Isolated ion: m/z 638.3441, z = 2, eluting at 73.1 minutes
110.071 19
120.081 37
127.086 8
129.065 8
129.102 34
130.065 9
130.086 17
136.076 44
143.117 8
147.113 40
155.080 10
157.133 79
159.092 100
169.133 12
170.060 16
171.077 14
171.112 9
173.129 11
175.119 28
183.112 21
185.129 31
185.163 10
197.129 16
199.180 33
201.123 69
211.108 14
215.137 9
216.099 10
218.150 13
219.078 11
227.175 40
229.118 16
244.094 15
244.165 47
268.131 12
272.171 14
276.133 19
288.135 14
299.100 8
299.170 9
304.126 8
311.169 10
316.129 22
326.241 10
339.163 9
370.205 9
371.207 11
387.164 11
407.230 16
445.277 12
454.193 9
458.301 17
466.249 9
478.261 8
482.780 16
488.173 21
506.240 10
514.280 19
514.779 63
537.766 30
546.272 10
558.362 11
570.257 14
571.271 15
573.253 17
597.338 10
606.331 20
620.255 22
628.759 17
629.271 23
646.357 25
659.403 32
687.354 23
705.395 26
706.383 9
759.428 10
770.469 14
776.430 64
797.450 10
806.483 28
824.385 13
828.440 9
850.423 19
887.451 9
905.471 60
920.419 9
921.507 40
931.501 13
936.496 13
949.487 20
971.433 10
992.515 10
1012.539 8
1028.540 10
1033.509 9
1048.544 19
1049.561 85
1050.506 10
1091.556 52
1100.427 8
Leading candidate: AIWEAVQAYPK 0.99
Theoretical neutral mass: 1274.6659 Da; Backbone bonds with an ion: 9 of 10; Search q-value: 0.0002; Neutral mass: 1274.674 Da; Order not shown by the fragments: A1-I2
Peak annotations: y1-H2O = 129.102 | y1-NH3 = 130.086 | imm Y = 136.076 | y1 = 147.113 | a2 = 157.133 | imm W = 159.092 | b2 = 185.129 | y2 = 244.165 | internal-AVQ = 299.170 | b3 = 371.207 | internal-WEA = 387.164 | y3 = 407.230 | y4 = 478.261 | y9-NH3 2+ = 537.766 | y9 2+ = 546.272 | y5 = 606.331 | y6 = 705.395 | y7 = 776.430 | y8-H2O = 887.451 | y8 = 905.471 | y9 = 1091.556
Probable second peptide in the scan: EVGADFTIQVAK, 2+, precursor 639.34. Ions: y2 = 218.150 | b2 = 229.118 | y4 = 445.277 | y5 = 558.362 | y7 = 806.483 | y8 = 921.507 | y10 = 1049.561

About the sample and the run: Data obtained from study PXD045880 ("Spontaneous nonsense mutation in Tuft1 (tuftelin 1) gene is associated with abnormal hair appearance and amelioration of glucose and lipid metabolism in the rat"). Derived from Rattus norvegicus. Experimental condition: strain: BXH6 recombinant inbred; material: liver; genotype: Tuft1 nonsense mutant. The digesting enzyme was trypsin. Mass spectrometer: Orbitrap Exploris 480. Fragmentation method: HCD.